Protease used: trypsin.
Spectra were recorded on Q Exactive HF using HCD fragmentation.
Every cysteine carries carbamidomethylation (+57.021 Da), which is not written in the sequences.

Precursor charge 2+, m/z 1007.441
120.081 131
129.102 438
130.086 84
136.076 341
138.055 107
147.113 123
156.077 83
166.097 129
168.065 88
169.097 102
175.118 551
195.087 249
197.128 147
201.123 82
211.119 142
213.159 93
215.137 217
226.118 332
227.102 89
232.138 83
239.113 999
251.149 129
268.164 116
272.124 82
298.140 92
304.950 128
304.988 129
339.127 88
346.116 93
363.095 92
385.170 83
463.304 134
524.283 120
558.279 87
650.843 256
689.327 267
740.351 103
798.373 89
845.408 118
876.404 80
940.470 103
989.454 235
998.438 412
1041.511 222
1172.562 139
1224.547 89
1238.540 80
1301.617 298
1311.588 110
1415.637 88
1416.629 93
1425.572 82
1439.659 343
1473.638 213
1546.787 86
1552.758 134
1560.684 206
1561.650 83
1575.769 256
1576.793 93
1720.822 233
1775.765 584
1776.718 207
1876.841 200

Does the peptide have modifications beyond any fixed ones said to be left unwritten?
None to report.

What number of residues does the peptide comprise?
Length: 18 residues.

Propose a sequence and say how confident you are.
HTSQSGDEMTSLSEYVSR
Confidence: 99%

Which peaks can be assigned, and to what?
{"175.118": "y1", "524.283": "y4", "740.351": "y6", "940.470": "y8", "1041.511": "y9", "1172.562": "y10", "1301.617": "y11", "1416.629": "y12", "1473.638": "y13", "1560.684": "y14", "1775.765": "y16", "1876.841": "y17", "239.113": "b2", "211.119": "a2", "998.438": "precursor-H2O²⁺", "201.123": "int SL", "136.076": "imm. Y"}